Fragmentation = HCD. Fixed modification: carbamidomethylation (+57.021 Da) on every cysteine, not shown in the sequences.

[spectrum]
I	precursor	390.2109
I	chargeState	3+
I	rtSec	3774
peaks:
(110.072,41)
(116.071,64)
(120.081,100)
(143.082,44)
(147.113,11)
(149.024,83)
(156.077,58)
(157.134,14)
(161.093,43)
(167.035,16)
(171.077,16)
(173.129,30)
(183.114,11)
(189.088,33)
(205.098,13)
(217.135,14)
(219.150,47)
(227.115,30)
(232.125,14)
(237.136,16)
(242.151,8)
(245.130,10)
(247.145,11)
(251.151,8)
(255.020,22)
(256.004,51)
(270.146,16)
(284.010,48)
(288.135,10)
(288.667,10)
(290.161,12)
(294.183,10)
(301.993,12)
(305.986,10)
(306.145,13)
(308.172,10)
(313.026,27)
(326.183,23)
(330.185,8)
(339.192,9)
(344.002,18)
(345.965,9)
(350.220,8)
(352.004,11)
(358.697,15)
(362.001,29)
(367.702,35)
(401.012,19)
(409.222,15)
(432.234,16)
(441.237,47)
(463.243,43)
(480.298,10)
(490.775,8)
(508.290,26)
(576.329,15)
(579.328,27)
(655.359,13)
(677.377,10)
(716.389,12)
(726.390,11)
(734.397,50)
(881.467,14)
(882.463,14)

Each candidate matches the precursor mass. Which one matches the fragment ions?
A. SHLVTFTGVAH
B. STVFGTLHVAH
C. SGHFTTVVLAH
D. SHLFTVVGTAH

Candidate B.

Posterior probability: 99%
Annotation: imm(F) = 120.081, y1 = 156.077, y7 = 734.397, y8^2 = 441.237, internal-VF-CO = 219.150, a2 = 161.093, y4 = 463.243, imm(H) = 110.072, y7^2 = 367.702, b2 = 189.088, y2 = 227.115, y3 = 326.183, y8-H2O^2 = 432.234, b3-H2O = 270.146, b2-H2O = 171.077, internal-HV = 237.136, y5 = 576.329, internal-GTLH = 409.222, y7-H2O^2 = 358.697, y8 iso1 = 882.463, y8 = 881.467, y4^2 = 232.125, internal-FGT = 306.145, internal-FG = 205.098, y7-H2O = 716.389, internal-VF = 247.145, internal-FGT-H2O = 288.135, y3-H2O = 308.172, y5^2 = 288.667, y6 = 677.377, y6^2 = 339.192, internal-LH = 251.151, y6-H2O^2 = 330.185, internal-LHV = 350.220, y9^2 = 490.775